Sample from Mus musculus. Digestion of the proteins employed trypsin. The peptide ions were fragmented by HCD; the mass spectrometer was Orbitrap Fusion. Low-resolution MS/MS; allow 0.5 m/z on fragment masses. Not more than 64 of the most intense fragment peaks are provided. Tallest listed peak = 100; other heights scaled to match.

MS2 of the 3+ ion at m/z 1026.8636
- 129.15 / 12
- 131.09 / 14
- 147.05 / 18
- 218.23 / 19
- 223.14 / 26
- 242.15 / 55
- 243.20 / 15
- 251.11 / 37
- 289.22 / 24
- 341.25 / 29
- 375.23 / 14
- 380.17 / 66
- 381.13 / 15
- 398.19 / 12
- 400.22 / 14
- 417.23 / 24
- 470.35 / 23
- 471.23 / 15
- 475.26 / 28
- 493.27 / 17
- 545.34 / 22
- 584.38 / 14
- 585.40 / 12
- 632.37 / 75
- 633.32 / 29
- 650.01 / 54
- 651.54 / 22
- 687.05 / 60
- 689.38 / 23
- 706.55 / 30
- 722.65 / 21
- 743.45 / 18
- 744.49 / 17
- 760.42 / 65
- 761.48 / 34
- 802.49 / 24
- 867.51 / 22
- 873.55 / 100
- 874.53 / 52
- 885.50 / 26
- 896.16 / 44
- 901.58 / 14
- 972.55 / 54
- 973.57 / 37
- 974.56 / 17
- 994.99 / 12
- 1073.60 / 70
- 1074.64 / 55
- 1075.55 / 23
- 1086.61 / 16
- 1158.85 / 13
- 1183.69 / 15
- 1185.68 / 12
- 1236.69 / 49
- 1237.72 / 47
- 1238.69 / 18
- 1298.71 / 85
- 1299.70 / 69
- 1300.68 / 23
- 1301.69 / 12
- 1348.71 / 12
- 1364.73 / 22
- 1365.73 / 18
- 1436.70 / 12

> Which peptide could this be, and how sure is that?
LQVENSTLSSQNAALSAQYTVLQSQQAAK
Match confidence: 99%

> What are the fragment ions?
y1-H2O 129.15; y1 147.05; y2 218.23; b2 242.15; y3 289.22; b3 341.25; y4-NH3 400.22; y4 417.23; b4 470.35; y5 545.34; b5 584.38; y6 632.37; y6 M+1 633.32; b12++ 651.54; b13++ 687.05; b14++ 722.65; y7-NH3 743.45; y7 760.42; y7 M+1 761.48; b8-H2O 867.51; y8 873.55; y8 M+1 874.53; b8 885.50; y9 or b9 972.55; y10 1073.60; y10 M+1 1074.64; y11 1236.69; y11 M+1 1237.72; y12 1364.73; y12 M+1 1365.73

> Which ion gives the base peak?
At m/z 873.55: y8, corresponding to the last 8 residues (LQSQQAAK), charge 1+.

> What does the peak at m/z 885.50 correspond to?
Peak at m/z 885.50, assigned b8: the first 8 residues (LQVENSTL), charge 1+.

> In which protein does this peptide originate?
Protein Daple (Ccdc88c, Q6VGS5), residues 1109 to 1137; it is shared, with other genes numbering 1.